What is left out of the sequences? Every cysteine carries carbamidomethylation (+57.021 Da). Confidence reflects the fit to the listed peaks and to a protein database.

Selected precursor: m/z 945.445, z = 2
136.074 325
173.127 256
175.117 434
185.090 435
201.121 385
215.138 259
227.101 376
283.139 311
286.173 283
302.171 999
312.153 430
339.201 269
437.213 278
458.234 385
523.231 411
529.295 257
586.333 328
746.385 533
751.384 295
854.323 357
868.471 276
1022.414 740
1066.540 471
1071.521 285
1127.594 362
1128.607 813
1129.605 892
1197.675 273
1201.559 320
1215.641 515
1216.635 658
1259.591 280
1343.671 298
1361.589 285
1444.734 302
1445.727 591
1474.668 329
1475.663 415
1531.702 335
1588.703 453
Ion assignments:
302.171,y3
523.231,internal PPCPA
529.295,y6
854.323,b7
868.471,y9
1022.414,b9
1361.589,b12
1474.668,b13
1475.663,b13 13C
1531.702,b14
1588.703,b15
Hits:
1. THTCPPCPAPELLGGPSV, very likely, 90%
Mods: only the fixed ones | Calculated mass: 1888.8812 Da | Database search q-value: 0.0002 | Termini: one end was not made by the enzyme | Stretches of unproven order: T1-C7, P8-A9, P10-L12, P16-V18

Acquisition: The sample derives from Homo sapiens. Recorded for this sample: material: saliva. The protease here was trypsin. Note that the data were acquired on Q Exactive with HCD fragmentation.